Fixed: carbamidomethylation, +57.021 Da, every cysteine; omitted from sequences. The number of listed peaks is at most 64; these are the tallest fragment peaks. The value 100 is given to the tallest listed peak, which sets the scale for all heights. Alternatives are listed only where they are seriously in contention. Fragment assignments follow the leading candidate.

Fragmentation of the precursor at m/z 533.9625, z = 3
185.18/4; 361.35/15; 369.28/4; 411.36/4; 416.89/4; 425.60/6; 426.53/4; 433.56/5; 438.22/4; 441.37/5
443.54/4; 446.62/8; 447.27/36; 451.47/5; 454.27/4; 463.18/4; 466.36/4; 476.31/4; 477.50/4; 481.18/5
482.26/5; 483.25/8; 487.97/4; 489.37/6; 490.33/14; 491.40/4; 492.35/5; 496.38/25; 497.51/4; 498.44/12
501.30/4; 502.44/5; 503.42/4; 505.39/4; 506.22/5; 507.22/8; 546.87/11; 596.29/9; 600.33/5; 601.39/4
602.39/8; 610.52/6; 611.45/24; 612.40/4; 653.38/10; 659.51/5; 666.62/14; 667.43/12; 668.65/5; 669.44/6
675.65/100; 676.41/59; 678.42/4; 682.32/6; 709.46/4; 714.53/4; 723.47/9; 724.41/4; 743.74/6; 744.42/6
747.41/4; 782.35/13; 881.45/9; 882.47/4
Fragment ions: {"369.28": "y3 +IAR(+10.01)", "361.35": "y6^2+ +AR(+10.01)D", "546.87": "y9^2+ +LEE", "611.45": "y10^2+ +E", "675.65": "y11^2+ +E", "496.38": "y12^3+ +K(+8.01)", "490.33": "y8^2+ or b4-H2O"}
Likeliest peptide: LK(+8.01)EELEEAR(+10.01)DIAR(+10.01) (confidence 0.99)
Chemical formula: C48[13C]18H114N10[15N]10O24 | Theoretical neutral mass: 1598.8622 Da | Precursor error: +2.2 ppm | Share of listed intensity explained: 32% | Cleavages seen: 6 of 12 | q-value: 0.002 | Protein match: Eukaryotic translation initiation factor 4 gamma 1 (EIF4G1, Q04637) | Organism: Homo sapiens | Measured neutral mass: 1598.866 Da

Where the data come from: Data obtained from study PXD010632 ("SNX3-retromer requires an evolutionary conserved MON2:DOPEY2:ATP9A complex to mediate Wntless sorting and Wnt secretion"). Sample from Homo sapiens. Sample conditions: strain: RPE-1; material: cell lysate; extract: GFP nanotrap immunoprecipitation; silac channels: GFP (light), GFP-SNX3 (medium), GFP-SNX12 (heavy). Digested with trypsin. Instrument and fragmentation method: LTQ Orbitrap Velos, CID. Fragment masses are of low resolution, good to about 0.5 m/z.